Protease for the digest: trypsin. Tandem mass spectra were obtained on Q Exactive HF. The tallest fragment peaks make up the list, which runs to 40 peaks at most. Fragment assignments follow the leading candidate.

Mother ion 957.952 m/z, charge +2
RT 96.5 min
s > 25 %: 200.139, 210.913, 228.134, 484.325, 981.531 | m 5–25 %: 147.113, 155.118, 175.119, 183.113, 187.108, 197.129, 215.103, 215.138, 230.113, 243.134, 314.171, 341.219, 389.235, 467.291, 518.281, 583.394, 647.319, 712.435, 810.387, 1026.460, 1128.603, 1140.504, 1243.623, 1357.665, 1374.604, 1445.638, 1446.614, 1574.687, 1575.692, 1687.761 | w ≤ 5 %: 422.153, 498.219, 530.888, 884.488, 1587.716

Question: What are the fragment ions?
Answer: 147.113 (y1), 389.235 (y3), 518.281 (y4), 647.319 (y5), 810.387 (y6), 1026.460 (y8), 1140.504 (y9), 1374.604 (y11), 1445.638 (y12), 1574.687 (y13), 1687.761 (y14), 228.134 (b2), 341.219 (b3), 200.139 (a2), 215.138 (LE-CO internal), 243.134 (LE internal), 314.171 (LEA internal), 422.153 (YEE internal), 1575.692 (y13 M+1)

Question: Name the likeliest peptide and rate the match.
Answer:
  NILEASFNTDYEEIEK: 0.99

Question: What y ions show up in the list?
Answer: y1, y3, y4, y5, y6, y8, y9, y11, y12, y13 and y14.

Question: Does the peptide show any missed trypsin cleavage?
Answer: Missed sites: 0.

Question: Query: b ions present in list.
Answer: b2 and b3.